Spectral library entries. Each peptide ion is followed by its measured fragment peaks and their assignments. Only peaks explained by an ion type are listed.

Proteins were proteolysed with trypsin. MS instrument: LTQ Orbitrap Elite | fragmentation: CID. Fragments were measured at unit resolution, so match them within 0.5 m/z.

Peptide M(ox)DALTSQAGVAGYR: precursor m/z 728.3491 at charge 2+
263.08  12 b2
334.08  26 b3
338.23  6 y2
395.20  22 y3
419.21  5 a4
447.27  18 b4
466.28  64 y4
467.21  5 y4 M+1
530.25  17 b5-H2O
548.28  13 b5
549.23  5 b5 M+1
565.39  10 y5
617.35  5 b6-H2O
622.36  55 y6
693.44  48 y7
694.56  5 y7 M+1
719.14  28 p-H2O^2
745.34  7 b7-H2O
763.45  8 b7
816.35  8 b8-H2O
821.44  30 y8
822.42  6 y8 M+1
834.35  12 b8
891.55  10 b9 or y9-NH3
908.50  68 y9
909.53  6 y9 M+1
972.45  12 b10-H2O
990.38  24 b10
1009.57  100 y10
1010.62  10 y10 M+1
1043.45  8 b11-H2O
1061.55  15 b11
1122.58  38 y11
1193.65  9 y12
Certainty: 0.99